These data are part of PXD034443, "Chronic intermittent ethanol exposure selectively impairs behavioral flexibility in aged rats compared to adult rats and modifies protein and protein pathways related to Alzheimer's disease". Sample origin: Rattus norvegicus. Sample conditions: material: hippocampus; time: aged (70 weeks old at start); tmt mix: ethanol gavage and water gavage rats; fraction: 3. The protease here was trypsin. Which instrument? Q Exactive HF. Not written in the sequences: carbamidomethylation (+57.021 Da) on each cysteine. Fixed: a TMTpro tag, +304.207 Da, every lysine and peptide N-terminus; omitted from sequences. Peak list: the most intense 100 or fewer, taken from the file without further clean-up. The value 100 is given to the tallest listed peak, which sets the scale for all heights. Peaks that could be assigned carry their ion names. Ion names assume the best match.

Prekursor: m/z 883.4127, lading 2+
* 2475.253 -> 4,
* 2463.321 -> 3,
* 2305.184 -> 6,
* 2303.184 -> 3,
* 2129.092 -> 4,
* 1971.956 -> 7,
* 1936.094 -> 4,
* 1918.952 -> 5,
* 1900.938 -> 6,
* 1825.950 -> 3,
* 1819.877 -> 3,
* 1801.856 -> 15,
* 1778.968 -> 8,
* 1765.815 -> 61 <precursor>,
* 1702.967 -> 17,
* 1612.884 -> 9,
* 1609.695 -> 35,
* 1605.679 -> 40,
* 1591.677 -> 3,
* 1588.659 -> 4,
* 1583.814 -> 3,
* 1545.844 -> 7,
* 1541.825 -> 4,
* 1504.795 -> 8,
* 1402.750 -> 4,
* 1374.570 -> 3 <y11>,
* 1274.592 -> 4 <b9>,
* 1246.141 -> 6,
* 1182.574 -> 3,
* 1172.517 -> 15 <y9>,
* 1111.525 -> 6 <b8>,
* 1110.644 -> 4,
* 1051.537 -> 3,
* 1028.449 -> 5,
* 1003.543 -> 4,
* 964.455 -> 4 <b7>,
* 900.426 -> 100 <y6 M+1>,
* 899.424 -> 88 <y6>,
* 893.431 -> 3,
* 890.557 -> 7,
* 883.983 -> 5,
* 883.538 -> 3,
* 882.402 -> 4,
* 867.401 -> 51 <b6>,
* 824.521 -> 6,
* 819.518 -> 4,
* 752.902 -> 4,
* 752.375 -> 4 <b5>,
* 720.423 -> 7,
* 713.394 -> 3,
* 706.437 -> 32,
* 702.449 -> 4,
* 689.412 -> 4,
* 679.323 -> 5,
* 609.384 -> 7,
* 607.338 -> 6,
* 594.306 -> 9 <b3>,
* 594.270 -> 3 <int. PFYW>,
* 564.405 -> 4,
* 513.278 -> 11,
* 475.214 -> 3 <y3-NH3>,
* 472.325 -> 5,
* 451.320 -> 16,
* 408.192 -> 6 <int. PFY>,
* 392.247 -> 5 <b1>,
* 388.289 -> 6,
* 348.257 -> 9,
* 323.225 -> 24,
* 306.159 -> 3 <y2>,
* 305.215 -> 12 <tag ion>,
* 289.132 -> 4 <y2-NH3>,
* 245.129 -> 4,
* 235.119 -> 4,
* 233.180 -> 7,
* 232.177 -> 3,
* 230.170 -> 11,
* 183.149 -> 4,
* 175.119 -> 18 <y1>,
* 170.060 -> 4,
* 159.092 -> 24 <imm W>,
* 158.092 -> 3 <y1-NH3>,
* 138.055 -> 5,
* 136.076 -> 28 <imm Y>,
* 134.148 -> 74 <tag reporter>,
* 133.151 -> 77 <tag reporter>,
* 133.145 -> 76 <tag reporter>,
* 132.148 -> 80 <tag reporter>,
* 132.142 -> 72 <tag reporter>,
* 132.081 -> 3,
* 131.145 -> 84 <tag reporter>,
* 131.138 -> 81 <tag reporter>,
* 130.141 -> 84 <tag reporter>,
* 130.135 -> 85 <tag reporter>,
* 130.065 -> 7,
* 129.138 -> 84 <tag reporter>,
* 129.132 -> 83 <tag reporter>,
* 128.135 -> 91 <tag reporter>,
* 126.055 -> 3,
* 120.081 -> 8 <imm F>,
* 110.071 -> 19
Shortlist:
  SSDSADPFYWMR - 99%
Modified residues: only the fixed ones
Formula: C73[13C]7H113N17[15N]2O24S
Theoretical neutral mass: 1764.8102 Da
Mass error: +0.4 ppm
Intensity explained: 75%
Cleavages seen: 9 of 11
Measured neutral mass: 1764.811 Da